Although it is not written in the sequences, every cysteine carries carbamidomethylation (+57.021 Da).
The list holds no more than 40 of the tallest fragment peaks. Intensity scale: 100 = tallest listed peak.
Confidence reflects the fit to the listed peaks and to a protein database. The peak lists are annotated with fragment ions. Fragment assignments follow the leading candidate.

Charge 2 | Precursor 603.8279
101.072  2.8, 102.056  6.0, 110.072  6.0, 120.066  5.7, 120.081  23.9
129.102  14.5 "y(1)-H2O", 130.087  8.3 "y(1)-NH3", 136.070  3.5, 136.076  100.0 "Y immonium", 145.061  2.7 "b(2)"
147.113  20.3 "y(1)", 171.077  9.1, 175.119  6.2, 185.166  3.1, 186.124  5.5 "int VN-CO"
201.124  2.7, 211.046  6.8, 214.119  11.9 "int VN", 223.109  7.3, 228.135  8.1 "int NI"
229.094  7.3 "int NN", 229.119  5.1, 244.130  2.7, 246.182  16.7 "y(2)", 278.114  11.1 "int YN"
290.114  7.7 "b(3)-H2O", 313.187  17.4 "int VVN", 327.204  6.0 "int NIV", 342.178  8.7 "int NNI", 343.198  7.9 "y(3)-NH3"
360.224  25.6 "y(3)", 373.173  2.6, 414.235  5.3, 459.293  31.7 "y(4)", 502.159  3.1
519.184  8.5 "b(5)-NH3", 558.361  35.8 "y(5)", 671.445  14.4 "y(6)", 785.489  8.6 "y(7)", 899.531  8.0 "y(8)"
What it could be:
1. GSYNNIVVNVK, probability 99%
Mods: none
Molecular formula: C53H87N15O17
Intensity explained: 79%
Backbone bonds with an ion: 9 of 10
Source protein: Laminin subunit alpha-2 (LAMA2, P24043)
Taxon: Homo sapiens
Precursor neutral mass: 1205.641 Da
Residues whose order the peaks leave open: G1-S2

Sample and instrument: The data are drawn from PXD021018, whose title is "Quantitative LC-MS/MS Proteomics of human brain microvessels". The sample derives from Homo sapiens. Sample conditions: material: brain microvessels; extract: tryptic peptides (FASP). The enzyme used for digestion was trypsin. Acquisition: HCD on Q Exactive HF.